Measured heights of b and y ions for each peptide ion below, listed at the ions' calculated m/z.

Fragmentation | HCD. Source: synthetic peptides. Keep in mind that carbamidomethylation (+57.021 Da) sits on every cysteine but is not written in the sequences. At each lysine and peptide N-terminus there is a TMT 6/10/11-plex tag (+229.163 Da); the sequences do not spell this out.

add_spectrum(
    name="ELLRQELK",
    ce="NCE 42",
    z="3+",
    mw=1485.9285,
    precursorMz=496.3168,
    peaks=[(472.297,100,"b2"),(376.276,91,"y1"),(359.213,76,"b1"),(489.360,63,"y2"),(585.381,46,"b3"),(564.869,27,"y7++"),(618.402,27,"y3"),(499.795,26,"b6++"),(371.245,23,"b4++"),(746.461,22,"y4"),(508.327,8,"y6++"),(741.482,7,"b4"),(435.274,5,"b5++"),(556.337,5,"b7++"),(998.583,5,"b6"),(451.785,4,"y5++"),(1111.667,3,"b7"),(245.184,2,"y2++"),(869.541,2,"b5")]
)

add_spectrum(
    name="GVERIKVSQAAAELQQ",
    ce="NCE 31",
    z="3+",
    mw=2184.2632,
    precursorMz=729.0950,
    peaks=[(899.533,100,"b13++"),(956.075,37,"b14++"),(147.076,26,"y1"),(799.493,24,"b11++"),(835.012,24,"b12++"),(1020.104,23,"b15++"),(671.404,18,"b4"),(275.135,11,"y2"),(763.975,11,"b10++"),(388.219,4,"y3"),(515.303,2,"b3"),(620.911,2,"b7++"),(664.427,2,"b8++"),(386.260,1,"b2")]
)

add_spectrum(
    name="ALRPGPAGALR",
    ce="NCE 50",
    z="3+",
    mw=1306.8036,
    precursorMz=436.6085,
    peaks=[(301.207,100,"b1"),(175.119,98,"y1"),(414.291,34,"b2"),(487.299,25,"y5"),(738.426,19,"y8"),(641.373,18,"y7"),(416.262,17,"y4"),(584.352,13,"y6"),(362.737,11,"b5++"),(288.203,5,"y2"),(475.293,5,"b8++"),(285.700,4,"b3++"),(292.679,3,"y6++"),(446.782,3,"b7++"),(411.263,2,"b6++"),(949.578,2,"b8"),(321.190,1,"y7++")]
)

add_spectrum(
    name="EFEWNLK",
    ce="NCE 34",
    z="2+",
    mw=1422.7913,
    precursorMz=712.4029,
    peaks=[(635.324,100,"b3"),(359.213,99,"b1"),(376.276,92,"y1"),(789.482,72,"y4"),(603.403,56,"y3"),(935.446,50,"b5"),(1065.593,44,"y6"),(489.360,37,"y2"),(506.281,37,"b2"),(821.403,31,"b4"),(918.525,28,"y5"),(1048.530,27,"b6")]
)

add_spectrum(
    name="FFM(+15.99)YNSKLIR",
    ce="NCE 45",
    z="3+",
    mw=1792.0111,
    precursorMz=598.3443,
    peaks=[(175.119,100,"y1"),(377.239,79,"b1"),(524.307,62,"b2"),(1416.787,21,"y9"),(379.776,13,"y4++"),(561.845,13,"y7++"),(288.203,10,"y2"),(401.287,10,"y3"),(671.342,8,"b3"),(959.620,8,"y6"),(1122.683,8,"y7"),(480.314,5,"y6++"),(845.577,5,"y5"),(423.292,3,"y5++")]
)

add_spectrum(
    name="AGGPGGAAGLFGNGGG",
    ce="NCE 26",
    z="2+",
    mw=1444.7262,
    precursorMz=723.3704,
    peaks=[(938.526,100,"b10"),(825.442,58,"b9"),(1085.594,52,"b11"),(768.420,44,"b8"),(697.383,31,"b7"),(508.215,28,"y6"),(361.147,18,"y5"),(1142.616,16,"b12"),(304.125,13,"y4"),(626.346,11,"b6"),(678.321,10,"y8"),(569.324,7,"b5")]
)

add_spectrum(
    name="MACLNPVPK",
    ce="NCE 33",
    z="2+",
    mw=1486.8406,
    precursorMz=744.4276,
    peaks=[(473.328,100,"y2"),(819.405,44,"b5"),(669.450,28,"y4"),(1015.527,26,"b7"),(592.278,17,"b3"),(705.363,15,"b4"),(361.211,13,"b1"),(432.248,10,"b2"),(783.493,10,"y5"),(376.276,8,"y1"),(916.458,7,"b6"),(572.397,3,"y3"),(896.577,3,"y6"),(1056.607,3,"y7"),(1127.644,3,"y8")]
)

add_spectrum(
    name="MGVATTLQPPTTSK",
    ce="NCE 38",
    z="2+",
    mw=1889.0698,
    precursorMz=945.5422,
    peaks=[(859.509,100,"y6"),(517.301,46,"b3"),(418.232,39,"b2"),(588.338,31,"b4"),(762.456,29,"y5"),(790.433,28,"b6"),(361.211,27,"b1"),(376.276,26,"y1"),(1031.576,24,"b8"),(689.385,22,"b5"),(463.308,21,"y2"),(903.517,17,"b7"),(564.355,16,"y3"),(665.403,7,"y4"),(987.567,4,"y7"),(1100.651,2,"y8"),(1201.699,2,"y9"),(1302.747,2,"y10"),(1373.784,1,"y11")]
)

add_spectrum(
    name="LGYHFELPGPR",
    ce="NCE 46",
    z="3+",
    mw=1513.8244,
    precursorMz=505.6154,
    peaks=[(563.339,100,"b3"),(400.276,87,"b2"),(426.246,45,"y4"),(343.254,24,"b1"),(350.703,17,"b4++"),(539.330,17,"y5"),(700.398,15,"b4"),(175.119,12,"y1"),(668.373,12,"y6"),(815.441,12,"y7"),(329.193,9,"y3"),(272.172,6,"y2"),(488.758,4,"b6++"),(213.627,2,"y4++"),(424.237,2,"b5++"),(952.500,1,"y8")]
)

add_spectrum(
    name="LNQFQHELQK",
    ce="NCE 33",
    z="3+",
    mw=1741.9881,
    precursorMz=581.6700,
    peaks=[(617.418,100,"y3"),(860.483,100,"b5"),(563.796,78,"b7++"),(746.461,72,"y4"),(504.334,61,"y2"),(585.356,59,"b3"),(499.274,53,"b6++"),(732.424,51,"b4"),(376.276,47,"y1"),(883.520,33,"y5"),(442.264,29,"y5++"),(620.338,19,"b8++"),(457.297,9,"b2"),(684.367,6,"b9++"),(343.254,4,"b1"),(700.878,3,"y9++")]
)